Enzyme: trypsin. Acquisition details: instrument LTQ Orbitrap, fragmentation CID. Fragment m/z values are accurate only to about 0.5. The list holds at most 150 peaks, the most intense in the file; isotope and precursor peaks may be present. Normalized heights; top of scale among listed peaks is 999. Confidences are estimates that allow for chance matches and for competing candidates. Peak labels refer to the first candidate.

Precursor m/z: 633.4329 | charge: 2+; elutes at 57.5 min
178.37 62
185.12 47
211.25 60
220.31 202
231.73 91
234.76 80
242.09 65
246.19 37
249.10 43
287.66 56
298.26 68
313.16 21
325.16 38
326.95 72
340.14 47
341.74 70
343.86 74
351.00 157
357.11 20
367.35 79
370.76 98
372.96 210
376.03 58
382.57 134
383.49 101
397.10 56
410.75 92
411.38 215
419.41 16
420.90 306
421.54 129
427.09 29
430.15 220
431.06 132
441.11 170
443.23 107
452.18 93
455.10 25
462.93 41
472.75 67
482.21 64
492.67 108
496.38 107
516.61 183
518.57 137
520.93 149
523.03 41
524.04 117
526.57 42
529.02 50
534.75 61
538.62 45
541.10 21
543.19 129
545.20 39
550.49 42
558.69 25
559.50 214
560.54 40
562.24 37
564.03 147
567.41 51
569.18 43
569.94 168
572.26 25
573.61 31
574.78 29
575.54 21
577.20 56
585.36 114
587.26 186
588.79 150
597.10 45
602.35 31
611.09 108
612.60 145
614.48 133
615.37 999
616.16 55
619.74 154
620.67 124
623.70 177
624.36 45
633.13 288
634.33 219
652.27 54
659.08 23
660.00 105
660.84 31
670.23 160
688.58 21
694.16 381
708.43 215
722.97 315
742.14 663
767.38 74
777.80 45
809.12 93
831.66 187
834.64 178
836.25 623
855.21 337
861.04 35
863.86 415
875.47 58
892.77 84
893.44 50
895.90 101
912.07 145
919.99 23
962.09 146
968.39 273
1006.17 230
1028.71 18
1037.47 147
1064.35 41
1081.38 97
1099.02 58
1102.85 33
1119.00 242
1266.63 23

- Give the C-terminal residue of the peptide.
  K (lysine).

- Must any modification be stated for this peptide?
  No, there is none to report.

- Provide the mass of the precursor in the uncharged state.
  The neutral mass is 1264.851 Da, from (m/z − 1.00728) × 2.

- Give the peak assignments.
    372.96 y(3) +LIK
  430.15 y(4) +G
  543.19 y(5) +I
  742.14 y(7) +QA
  855.21 y(8) +L
  968.39 y(9) +L
  1081.38 y(10) +L
  524.04 b(5)
  652.27 b(6) +Q
  836.25 b(8) +AI
  893.44 b(9) +G
  597.10 y(6)-NH3
  1064.35 y(10)-NH3

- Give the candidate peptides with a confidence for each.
  ALLLLQAIGLIK
ID confidence: secure
Alternative assignments: none found

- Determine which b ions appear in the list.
  b5, b6, b8 and b9.